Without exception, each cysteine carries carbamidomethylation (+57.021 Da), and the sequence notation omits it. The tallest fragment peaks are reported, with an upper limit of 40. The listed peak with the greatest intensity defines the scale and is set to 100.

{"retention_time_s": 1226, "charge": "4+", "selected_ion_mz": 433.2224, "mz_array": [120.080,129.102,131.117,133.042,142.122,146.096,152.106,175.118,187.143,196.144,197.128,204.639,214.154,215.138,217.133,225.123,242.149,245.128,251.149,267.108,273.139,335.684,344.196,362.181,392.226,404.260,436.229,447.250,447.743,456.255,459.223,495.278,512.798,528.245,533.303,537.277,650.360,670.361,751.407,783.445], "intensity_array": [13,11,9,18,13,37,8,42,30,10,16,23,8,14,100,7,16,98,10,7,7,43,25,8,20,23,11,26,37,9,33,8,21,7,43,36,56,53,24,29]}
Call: [+26.0157]-AFVDSCLQLHETKR
Chance of being right: 85%
PTMs: an acetaldehyde adduct on the N-terminus | Error: -0.7 ppm | Share of listed intensity explained: 68% | Bonds covered: 10 of 13 | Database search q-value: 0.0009 | Source protein: Long-chain specific acyl-CoA dehydrogenase, mitochondrial (Acadl, P51174) | Position in protein: 346-359 | Measured neutral mass: 1728.860 Da | Order not fixed by the main ion series: A1-F2, S5-C6, T12-K13
Assignments:
120.080	imm F
133.042	imm C(cam)
175.118	y1
214.154	internal LQ-CO
217.133	a2
242.149	internal LQ
245.128	b2
251.149	internal LH
267.108	internal HE
335.684	y5 2+
344.196	b3
392.226	y6 2+
404.260	y3
447.250	y7-H2O 2+
447.743	y7-NH3 2+
456.255	y7 2+
459.223	b4
512.798	y8 2+
528.245	b5-H2O
533.303	y4
670.361	y5
783.445	y6

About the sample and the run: This one is from Mus musculus. Recorded for this sample: genotype: wild type; treatment: anti-MCCA antibody pull-down. Proteins were cut into peptides with trypsin. Instrument: Q Exactive; fragmentation: HCD.